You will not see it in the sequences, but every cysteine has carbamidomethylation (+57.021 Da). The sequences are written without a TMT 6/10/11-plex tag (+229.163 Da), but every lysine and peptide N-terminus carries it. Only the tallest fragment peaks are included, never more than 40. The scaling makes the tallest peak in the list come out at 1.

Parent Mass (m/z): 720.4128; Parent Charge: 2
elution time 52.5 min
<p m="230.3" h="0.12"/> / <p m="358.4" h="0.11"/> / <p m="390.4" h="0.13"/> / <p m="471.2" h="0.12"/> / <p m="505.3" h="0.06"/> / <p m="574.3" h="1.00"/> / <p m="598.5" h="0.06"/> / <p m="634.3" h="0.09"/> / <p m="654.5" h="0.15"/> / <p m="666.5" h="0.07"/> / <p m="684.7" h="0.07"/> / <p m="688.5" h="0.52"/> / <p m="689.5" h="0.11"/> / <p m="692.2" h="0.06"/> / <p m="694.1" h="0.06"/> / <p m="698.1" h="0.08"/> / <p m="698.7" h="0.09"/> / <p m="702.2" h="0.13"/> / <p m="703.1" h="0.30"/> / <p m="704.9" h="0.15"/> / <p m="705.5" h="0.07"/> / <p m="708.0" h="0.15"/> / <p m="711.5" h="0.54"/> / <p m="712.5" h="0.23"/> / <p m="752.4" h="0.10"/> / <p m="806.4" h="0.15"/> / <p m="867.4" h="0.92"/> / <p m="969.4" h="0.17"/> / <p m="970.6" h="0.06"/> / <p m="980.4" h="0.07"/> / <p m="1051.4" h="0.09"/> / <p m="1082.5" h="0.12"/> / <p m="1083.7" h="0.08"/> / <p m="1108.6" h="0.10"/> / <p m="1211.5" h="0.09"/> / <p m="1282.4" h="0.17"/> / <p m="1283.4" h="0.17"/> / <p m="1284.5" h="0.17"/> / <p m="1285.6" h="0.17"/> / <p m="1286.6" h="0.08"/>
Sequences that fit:
1) QIYTAEEK, probability 99%
Modifications: only the fixed ones; Monoisotopic mass: 1438.8073 Da; Share of listed intensity explained: 21%; Backbone bonds with an ion: 4 of 7; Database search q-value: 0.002; Residues whose order the peaks leave open: Y3-T4, A5-E6, E7-K8
Explained peaks:
m/z 471.2: b2
m/z 505.3: y2
m/z 634.3: y3 or b3
m/z 705.5: y4
m/z 711.5: p-H2O++
m/z 806.4: y5 or b5
m/z 969.4: y6
m/z 970.6: y6 isotope
m/z 1082.5: y7
m/z 1083.7: y7 isotope

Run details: The study's record names Homo sapiens and Mus musculus. Experimental condition: material: hippocampus; tmt channels: Ubqln2 knockout and wild type littermates mixed; method: TMT10-plex SPS-MS3, Orbitrap Fusion; fraction: 3. Digestion enzyme: trypsin. How were the ions fragmented? By CID. The fragment scans are low resolution (about ±0.5 m/z).